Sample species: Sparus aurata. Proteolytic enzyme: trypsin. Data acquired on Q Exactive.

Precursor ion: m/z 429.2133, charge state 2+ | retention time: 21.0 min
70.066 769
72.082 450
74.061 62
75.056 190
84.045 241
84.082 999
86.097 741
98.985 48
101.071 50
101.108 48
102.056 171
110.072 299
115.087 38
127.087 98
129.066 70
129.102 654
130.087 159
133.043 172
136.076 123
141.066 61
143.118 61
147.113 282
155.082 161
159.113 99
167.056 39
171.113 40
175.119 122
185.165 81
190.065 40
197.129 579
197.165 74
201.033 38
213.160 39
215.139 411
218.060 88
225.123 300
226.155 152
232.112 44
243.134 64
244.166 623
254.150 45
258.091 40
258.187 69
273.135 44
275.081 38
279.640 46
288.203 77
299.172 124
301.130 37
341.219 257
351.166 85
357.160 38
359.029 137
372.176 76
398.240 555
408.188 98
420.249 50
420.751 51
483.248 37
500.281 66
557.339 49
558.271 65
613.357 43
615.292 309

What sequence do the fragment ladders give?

The 2+ precursor ion, m/z 429.2133, has neutral mass 856.412 Da.

y ions: C-terminus first, starting mass water plus a proton (19.018):
y1 147.113: +128.095 = K
y2 244.166: +97.053 = P
y3 341.219: +97.053 = P
y4 398.240: +57.021 = G
y5 558.271: +160.031 = C(+57.02)
y6 615.292: +57.021 = G
Delta mass, final y ion to intact peptide (MH+): 242.13 = possibly E + L/I, or K + N (order not shown)

These steps get as far as [242.13 Da]GC(+57.02)GPPK, leaving the gaps open.

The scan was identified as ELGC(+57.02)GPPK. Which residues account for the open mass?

242.13: EL, 242.127 by calculation
Its calculated mass is 856.411 Da, and the precursor gives 856.412.

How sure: very high
Fragment assignments: 70.066 Imm-P; 84.045 Imm-E-H2O; 84.082 Imm-K-NH3; 86.097 Imm-L/I; 101.108 Imm-K; 102.056 a1; 127.087 int. GP-CO; 129.102 y1-H2O; 130.087 y1-NH3; 133.043 Imm-C(cam); 143.118 int. LG-CO; 147.113 y1; 155.082 int. GP; 171.113 int. LG; 190.065 int. GC(+57.02)-CO; 215.139 a2; 218.060 int. GC(+57.02); 225.123 b2-H2O; 226.155 y2-H2O; 243.134 b2; 244.166 y2; 275.081 int. GC(+57.02)G; 279.640 y5 2+; 341.219 y3; 398.240 y4; 558.271 y5; 615.292 y6